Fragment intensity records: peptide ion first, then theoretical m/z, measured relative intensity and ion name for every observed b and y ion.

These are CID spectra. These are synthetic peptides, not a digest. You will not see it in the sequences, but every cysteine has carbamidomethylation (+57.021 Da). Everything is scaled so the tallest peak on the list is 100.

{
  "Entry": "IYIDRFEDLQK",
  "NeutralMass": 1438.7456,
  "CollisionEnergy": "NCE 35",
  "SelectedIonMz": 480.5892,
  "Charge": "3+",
  "productMz": [138.089,147.113,252.145,275.171,277.155,331.187,388.255,390.200,390.239,404.721,468.251,469.243,503.282,505.266,525.764,526.756,582.306,583.298,632.325,647.327,661.367,663.838,779.393,808.435,935.495,937.478,1052.505,1165.589],
  "height": [0.1,0.5,0.1,0.1,10.2,0.1,2.3,0.9,0.9,0.5,1.6,0.9,0.9,0.3,7.9,0.9,100.0,13.3,0.5,0.2,0.4,29.2,0.2,0.1,0.1,0.1,0.1,0.1],
  "ion": ["y2++","y1","y4++","y2","b2","b5++","y3","y6++","b3","b6++","y7++","b7++","y4","b4","y8++","b8++","y9++","b9++","y5","b10++","b5","y10++","y6","b6","y7","b7","b8","b9"]
}

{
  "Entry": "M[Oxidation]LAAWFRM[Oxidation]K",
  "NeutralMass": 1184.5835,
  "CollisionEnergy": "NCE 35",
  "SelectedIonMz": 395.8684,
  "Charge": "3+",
  "productMz": [147.113,225.628,261.127,294.148,299.163,332.164,403.201,427.721,446.729,450.249,463.239,519.781,520.246,589.280,597.318,736.349,783.397,854.434,892.450,925.471],
  "height": [1.4,1.4,11.1,1.0,13.9,5.1,0.4,23.0,1.0,1.2,100.0,32.9,32.9,0.4,1.1,0.1,0.2,0.1,0.1,0.1],
  "ion": ["y1","y3++","b2","y2","y4++","b3","b4","y6++","b7++","y3","y7++","y8++","b8++","b5","y4","b6","y5","y6","b7","y7"]
}

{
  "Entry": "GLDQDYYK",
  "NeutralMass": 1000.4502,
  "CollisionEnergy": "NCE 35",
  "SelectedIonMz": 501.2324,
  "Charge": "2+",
  "productMz": [147.113,171.113,286.140,310.176,414.198,416.180,472.722,473.239,529.225,588.266,692.289,716.325,831.352,855.352],
  "height": [2.1,14.4,6.7,7.7,3.1,14.0,1.4,8.2,3.7,10.6,4.9,14.2,100.0,11.3],
  "ion": ["y1","b2","b3","y2","b4","y6++","y7++","y3","b5","y4","b6","y5","y6","b7"]
}

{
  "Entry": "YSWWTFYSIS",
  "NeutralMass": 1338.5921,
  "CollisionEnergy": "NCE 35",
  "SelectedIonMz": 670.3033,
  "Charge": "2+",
  "productMz": [219.134,251.103,306.166,437.182,469.229,616.298,623.261,717.345,724.309,871.377,903.425,1034.441,1089.504,1121.473,1176.536,1234.557],
  "height": [2.4,17.9,1.3,25.2,37.7,100.0,76.9,67.5,46.9,59.6,38.0,3.9,29.2,5.9,4.1,13.4],
  "ion": ["y2","b2","y3","b3","y4","y5","b4","y6","b5","b6","y7","b7","y8","b8","y9","b9"]
}

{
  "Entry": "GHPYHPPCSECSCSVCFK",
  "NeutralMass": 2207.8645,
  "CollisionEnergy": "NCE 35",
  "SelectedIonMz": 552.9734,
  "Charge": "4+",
  "productMz": [195.088,198.092,228.106,230.443,277.144,292.140,294.181,316.138,320.660,345.148,345.161,388.163,400.675,441.506,444.191,454.212,455.204,470.517,473.703,517.219,524.206,552.871,581.740,585.563,585.894,592.263,632.244,639.237,640.312,661.756,672.269,689.315,705.272,712.259,760.785,785.287,786.368,800.343,809.312,828.803,877.841,878.337,887.375,946.399,958.353,959.373,1033.431],
  "height": [6.3,0.2,2.1,2.4,4.3,1.0,15.6,5.2,9.1,0.4,0.4,4.1,15.9,22.9,20.9,37.3,13.8,28.2,11.5,17.6,34.6,0.6,23.1,2.9,8.6,3.4,4.6,13.1,100.0,38.9,23.8,8.2,30.7,2.5,3.4,14.9,10.9,26.8,1.1,9.9,2.4,4.9,9.0,1.0,5.3,3.7,0.2],
  "ion": ["b2","b5+++","b4++","b6+++","y4++","b3","y2","b8+++","y5++","b9+++","b6++","b10+++","y6++","b11+++","y7++","y3","b4","b12+++","b8++","b9++","y8++","b14+++","b10++","y14+++","b15+++","b5","y10++","b16+++","y5","b11++","y16+++","b6","b12++","y11++","y12++","b13++","b7","y6","y13++","b14++","y14++","b15++","y7","b8","b16++","y15++","b9"]
}

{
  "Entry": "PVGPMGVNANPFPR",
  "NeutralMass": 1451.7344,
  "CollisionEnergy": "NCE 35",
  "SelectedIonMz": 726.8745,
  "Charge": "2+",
  "productMz": [254.150,272.172,351.203,408.212,419.240,482.243,486.257,516.293,539.265,600.303,628.814,630.336,638.333,678.348,701.373,752.376,815.416,823.413,914.484,937.456,971.506,1034.509,1102.546,1181.577,1199.599,1256.620,1278.630,1355.689],
  "height": [4.7,21.6,5.7,9.7,5.1,12.1,12.2,39.6,17.8,38.6,100.0,29.1,31.2,24.0,34.9,16.5,42.2,15.2,15.7,21.5,32.1,9.6,5.8,20.1,14.4,27.6,9.7,4.1],
  "ion": ["b3","y2","b4","y7++","y3","b5","y9++","y4","b6","y11++","y12++","y5","b7","y13++","y6","b8","y7","b9","y8","b10","y9","b11","y10","b12","y11","y12","b13","y13"]
}